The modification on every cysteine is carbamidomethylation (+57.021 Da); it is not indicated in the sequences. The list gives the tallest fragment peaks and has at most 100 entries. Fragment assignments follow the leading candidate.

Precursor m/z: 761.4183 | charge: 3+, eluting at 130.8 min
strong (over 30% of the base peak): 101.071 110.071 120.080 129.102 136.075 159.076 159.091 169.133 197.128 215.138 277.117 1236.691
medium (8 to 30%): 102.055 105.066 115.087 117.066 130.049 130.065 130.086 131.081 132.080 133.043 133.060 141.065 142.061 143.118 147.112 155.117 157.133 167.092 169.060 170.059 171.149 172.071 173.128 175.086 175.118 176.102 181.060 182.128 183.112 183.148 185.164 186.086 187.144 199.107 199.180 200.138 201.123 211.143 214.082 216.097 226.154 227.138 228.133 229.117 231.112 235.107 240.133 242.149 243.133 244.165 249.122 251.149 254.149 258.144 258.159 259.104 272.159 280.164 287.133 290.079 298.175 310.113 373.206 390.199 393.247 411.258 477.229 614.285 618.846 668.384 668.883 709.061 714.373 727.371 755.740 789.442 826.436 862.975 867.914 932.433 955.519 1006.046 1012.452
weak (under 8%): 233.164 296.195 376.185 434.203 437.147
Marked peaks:
y1: 147.112
y5: 477.229
y6: 614.285
y7: 727.371
y8: 826.436
y12: 1236.691
y12^2: 618.846
y13^2: 668.384
y15^2: 789.442
y16^2: 862.975
y18^2: 955.519
y19^2: 1006.046
b2: 159.076
b3: 272.159
b4: 373.206
y1-H2O: 129.102
y1-NH3: 130.086
b2-H2O: 141.065
b3-H2O: 254.149
a2: 131.081
a3: 244.165
parent-NH3^3: 755.740
int(PVT-H2O): 280.164
int(TGQ): 287.133
int(VPV): 296.195
int(PVT): 298.175
int(HGD): 310.113
int(FEI): 390.199
int(PVTI): 411.258
int(TGQF): 434.203
immonium Q: 101.071
immonium E: 102.055
immonium H: 110.071
immonium F: 120.080
y13^2 iso1: 668.883
Rank 1: SAITGQFEIVPVTIVLHGDASK (prob. 99%)
PTMs: none | Formula: C103H168N26O32 | Theoretical neutral mass: 2281.2318 Da | Precursor error: +0.6 ppm | Matched intensity: 43% | Cleavages seen: 12 of 21 | Taxon: Brugia malayi | Precursor neutral mass: 2281.233 Da

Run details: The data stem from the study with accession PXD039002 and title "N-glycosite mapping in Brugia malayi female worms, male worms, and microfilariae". Sampled organism(s): Brugia malayi. The protein sample was treated with trypsin for digestion. Acquisition: HCD on Q Exactive.